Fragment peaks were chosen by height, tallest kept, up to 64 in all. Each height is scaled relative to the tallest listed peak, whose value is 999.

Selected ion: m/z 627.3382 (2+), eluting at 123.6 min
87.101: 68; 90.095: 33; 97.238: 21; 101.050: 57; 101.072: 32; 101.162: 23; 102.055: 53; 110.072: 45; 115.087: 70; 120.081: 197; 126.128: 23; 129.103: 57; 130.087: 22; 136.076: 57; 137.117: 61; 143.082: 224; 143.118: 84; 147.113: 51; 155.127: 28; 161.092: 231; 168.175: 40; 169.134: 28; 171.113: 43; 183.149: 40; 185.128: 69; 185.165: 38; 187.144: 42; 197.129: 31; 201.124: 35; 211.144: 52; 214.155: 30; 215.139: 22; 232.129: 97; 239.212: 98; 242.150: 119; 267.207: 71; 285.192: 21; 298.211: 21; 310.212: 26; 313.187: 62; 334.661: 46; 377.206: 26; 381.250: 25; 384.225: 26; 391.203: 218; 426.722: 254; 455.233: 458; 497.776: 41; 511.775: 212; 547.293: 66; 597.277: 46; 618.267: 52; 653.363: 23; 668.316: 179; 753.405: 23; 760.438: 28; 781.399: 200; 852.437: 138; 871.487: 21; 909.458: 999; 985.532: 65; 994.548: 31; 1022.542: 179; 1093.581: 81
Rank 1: [Acetyl]-HFAAQAIAGIAAA (30%)
Labelled peaks: immonium Q (101.072), immonium H (110.072), immonium F (120.081), y2-H2O (143.082), int. GI-CO (143.118), y2 (161.092), int. GI (171.113), int. AI (185.128), y3 (232.129), int. IAG (242.150), int. QAI (313.187), b6++ (334.661), int. AQAI (384.225), b7++ (391.203), b8++ (426.722), b9++ (455.233), b10++ (511.775), b11++ (547.293), b5 (597.277), b6 (668.316), a7 (753.405), b7 (781.399), b8 (852.437), b9 (909.458), a10 (994.548), b10 (1022.542), b11 (1093.581)

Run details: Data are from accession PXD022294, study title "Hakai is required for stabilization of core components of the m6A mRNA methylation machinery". The sample analysed here came from Drosophila melanogaster. The sample: strain: S2R+; material: cells; silac mix: Hakai knockdown (heavy) vs lacZ control knockdown (light), forward. Proteins were subjected to digestion with trypsin. Which instrument and fragmentation? Q Exactive Plus and HCD.